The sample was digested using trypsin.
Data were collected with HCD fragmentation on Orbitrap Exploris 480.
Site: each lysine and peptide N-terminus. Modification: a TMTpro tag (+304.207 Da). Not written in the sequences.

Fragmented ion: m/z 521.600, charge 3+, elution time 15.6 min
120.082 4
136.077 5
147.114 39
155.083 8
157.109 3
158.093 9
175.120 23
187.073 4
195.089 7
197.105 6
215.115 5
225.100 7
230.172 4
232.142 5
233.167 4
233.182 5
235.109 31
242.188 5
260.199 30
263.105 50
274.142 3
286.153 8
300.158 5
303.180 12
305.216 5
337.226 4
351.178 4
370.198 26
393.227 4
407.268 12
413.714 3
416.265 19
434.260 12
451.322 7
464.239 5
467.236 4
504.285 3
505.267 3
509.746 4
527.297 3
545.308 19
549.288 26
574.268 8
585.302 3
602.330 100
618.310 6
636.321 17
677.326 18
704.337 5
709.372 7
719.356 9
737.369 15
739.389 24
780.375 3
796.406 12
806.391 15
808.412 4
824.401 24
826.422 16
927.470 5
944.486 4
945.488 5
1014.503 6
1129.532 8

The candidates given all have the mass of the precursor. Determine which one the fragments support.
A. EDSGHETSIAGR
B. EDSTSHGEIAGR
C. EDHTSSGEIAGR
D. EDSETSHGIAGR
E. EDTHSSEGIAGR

Answer: B
Matching b and y ions: 12 for A, 21 for B, 12 for C, 12 for D and 10 for E.

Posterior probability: 0.99
Matched peaks: 175.120 y1 +R, 232.142 y2 +G, 303.180 y3 +A, 416.265 y4 +I, 545.308 y5 +E, 602.330 y6 +G, 739.389 y7 +H, 370.198 y7++, 826.422 y8 +S, 413.714 y8++, 927.470 y9 +T, 464.239 y9++, 1014.503 y10 +S, 1129.532 y11 +D, 434.260 b1 +E, 549.288 b2 +D, 636.321 b3 +S, 737.369 b4 +T, 824.401 b5 +S, 509.746 b7++ +HG, 574.268 b8++ +E, 157.109 y1-H2O, 158.093 y1-NH3, 215.115 y2-NH3, 286.153 y3-NH3, 527.297 y5-H2O, 585.302 y6-NH3, 808.412 y8-H2O, 618.310 b3-H2O, 719.356 b4-H2O, 806.391 b5-H2O, 709.372 a4, 796.406 a5, 187.073 internal-GE, 195.089 internal-HG, 197.105 internal-SH-CO, 225.100 internal-SH, 300.158 internal-GEI, 305.216 cleaved tag